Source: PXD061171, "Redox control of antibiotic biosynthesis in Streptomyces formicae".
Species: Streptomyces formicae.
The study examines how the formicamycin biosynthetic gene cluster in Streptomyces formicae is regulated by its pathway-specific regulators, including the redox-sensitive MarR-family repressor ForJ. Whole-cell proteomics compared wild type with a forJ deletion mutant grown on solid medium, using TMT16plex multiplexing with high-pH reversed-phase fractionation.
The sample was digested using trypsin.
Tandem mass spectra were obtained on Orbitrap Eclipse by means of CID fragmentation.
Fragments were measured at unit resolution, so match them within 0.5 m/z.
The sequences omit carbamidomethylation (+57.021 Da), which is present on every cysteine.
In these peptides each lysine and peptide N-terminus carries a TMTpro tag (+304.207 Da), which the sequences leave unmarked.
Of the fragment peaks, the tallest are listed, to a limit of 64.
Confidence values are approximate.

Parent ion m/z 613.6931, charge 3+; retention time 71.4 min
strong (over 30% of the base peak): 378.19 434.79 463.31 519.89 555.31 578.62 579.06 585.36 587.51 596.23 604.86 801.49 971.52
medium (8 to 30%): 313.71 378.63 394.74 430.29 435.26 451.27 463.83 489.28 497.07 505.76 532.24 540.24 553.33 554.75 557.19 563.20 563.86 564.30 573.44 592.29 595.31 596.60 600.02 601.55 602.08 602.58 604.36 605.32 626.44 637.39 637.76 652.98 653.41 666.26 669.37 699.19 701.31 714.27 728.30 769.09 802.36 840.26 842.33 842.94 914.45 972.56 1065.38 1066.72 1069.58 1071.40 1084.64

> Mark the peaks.
mz,ion
313.71,b3^2
378.19,b4^2
434.79,b5^2
463.31,b6^2
489.28,b2
519.89,b7^2
585.36,y5
626.44,b3
714.27,y6
801.49,y7
802.36,y7 13C
914.45,y8
971.52,y9
972.56,y9 13C
1084.64,y10

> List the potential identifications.
#1 ALHELGISEPTVLR: 99%

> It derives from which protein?
6,7-dimethyl-8-ribityllumazine synthase (ribH, A0A291Q3W8), residues 41 to 54.

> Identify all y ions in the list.
y5, y6, y7, y8, y9 and y10.

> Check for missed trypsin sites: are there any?
The peptide contains none.

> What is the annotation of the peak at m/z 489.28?
Identity of m/z 489.28: b2 - the first 2 residues (AL), charge 1+.